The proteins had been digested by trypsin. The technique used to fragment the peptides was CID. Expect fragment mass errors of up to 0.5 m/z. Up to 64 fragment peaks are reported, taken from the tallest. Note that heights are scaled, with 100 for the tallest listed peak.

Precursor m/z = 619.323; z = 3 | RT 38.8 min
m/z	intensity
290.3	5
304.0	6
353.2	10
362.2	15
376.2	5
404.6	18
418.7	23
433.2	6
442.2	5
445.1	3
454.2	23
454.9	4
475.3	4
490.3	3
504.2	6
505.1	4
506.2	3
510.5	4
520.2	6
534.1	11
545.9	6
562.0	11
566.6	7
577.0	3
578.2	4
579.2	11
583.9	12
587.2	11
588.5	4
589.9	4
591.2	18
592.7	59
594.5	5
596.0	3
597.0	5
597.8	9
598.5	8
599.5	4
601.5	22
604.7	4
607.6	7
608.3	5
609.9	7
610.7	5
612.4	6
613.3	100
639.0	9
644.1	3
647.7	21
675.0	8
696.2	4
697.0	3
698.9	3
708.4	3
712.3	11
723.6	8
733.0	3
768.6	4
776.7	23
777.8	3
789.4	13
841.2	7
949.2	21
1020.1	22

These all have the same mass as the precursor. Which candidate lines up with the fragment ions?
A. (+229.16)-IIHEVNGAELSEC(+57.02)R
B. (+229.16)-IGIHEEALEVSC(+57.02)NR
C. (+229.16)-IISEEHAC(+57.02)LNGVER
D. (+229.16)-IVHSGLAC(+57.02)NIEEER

The answer is D, (+229.16)-IVHSGLAC(+57.02)NIEEER. For the b and y ions, the match counts are 4 for A, 3 for B, 6 for C and 24 for D.

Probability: 0.99
Assigned peaks:
304.0  y2+
362.2  b5++
418.7  b6++
442.2  b2+
454.2  b7++
510.5  y8++
534.1  b8++
562.0  y4+
579.2  b3+
591.2  b9++
613.3  parent-H2O+++
639.0  y11++ or b10-H2O++
647.7  b10++
675.0  y5+
712.3  b11++
776.7  b12++
789.4  y6+
841.2  b13++
949.2  y7+
1020.1  y8+